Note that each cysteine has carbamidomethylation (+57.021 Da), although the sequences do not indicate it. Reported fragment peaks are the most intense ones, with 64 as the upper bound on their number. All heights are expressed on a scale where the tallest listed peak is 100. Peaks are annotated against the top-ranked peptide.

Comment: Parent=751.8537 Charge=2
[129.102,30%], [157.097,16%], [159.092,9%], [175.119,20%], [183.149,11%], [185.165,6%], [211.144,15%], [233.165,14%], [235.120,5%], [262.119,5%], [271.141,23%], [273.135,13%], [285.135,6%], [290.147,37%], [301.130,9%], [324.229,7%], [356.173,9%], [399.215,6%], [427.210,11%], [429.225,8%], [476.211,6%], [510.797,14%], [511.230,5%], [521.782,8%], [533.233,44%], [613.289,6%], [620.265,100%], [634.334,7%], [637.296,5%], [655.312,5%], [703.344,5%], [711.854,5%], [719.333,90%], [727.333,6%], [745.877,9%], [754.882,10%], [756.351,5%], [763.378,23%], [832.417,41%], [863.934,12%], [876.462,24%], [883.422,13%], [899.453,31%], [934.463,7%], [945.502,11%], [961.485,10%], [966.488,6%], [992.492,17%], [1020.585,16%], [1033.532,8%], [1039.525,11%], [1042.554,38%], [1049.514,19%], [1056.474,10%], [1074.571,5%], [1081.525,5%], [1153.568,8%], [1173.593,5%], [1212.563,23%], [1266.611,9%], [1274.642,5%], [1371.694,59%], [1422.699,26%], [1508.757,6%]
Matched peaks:
- 175.119: y(1) +R
- 634.334: y(5)
- 763.378: y(6) +E
- 876.462: y(7) +I
- 1039.525: y(8) +Y
- 1153.568: y(9) +N
Candidate: SDFNYIENLMTR (0.90)
Elemental formula: C65H99N17O22S; Calculated monoisotopic mass: 1501.6871 Da; Mass error: +3.8 ppm; Intensity explained: 9%; Observed mass: 1501.693 Da; Residues whose order the peaks leave open: S1-F3, N8-T11
Further peaks fit a co-eluting peptide: GVNWAAFHPTMPLIVSGADDR, 3+, precursor 752.04. Ions: b(2) 157.097, b(3) 271.141, y(2) 290.147, y(4) 476.211, y(5) 533.233, y(6) 620.265, y(7) 719.333, y(8) 832.417, b(8) 883.422, y(9) 945.502, y(10) 1042.554, b(10) 1081.525, y(11) 1173.593, b(11) 1212.563, y(12) 1274.642, y(13) 1371.694, b(13) 1422.699, y(14) 1508.757

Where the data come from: The sample derives from Cricetulus griseus. Recorded for this sample: strain: CHO-K1GS (non-antibody producing); material: cell pellet; medium: CD FortiCHO with 4 mM L-glutamine; treatment: cycloheximide before harvest; dose: 100 µg/ml for 5 min; time: 96 h (exponential phase). The protein sample was treated with trypsin for digestion. Run on Orbitrap Eclipse, fragmented with HCD.